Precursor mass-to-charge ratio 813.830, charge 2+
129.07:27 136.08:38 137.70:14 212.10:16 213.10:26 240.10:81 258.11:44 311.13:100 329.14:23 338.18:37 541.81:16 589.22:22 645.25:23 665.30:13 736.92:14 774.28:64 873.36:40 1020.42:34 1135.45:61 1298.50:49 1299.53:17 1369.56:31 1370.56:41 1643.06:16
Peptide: EQAYDFVEDDTTHG
Conf.: confident, 99%
Alternative assignments: none in contention
Mods: none; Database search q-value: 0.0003; From protein: Structural maintenance of chromosomes protein 3 (smc-3, B2FDA8); Organism: Caenorhabditis elegans; Precursor neutral mass: 1625.645 Da; Order not fixed by the main ion series: E1-Q2, D9-T12, H13-G14
Identified fragments: 213.10 (y2); 645.25 (y6); 774.28 (y7); 873.36 (y8); 1020.42 (y9); 1135.45 (y10); 1298.50 (y11); 1369.56 (y12); 258.11 (b2); 329.14 (b3); 240.10 (b2-H2O); 311.13 (b3-H2O); 589.22 (b5-H2O); 136.08 (imm(Y)); 1370.56 (y12 13C)

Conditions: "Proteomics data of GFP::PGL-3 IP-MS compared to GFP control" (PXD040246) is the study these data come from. The sample was obtained from Caenorhabditis elegans. Experimental condition: material: embryos; treatment: heat stress (26 °C); extract: GFP-Trap immunoprecipitation. Digested with trypsin. MS2 spectra: HCD, acquired on Orbitrap Exploris 480.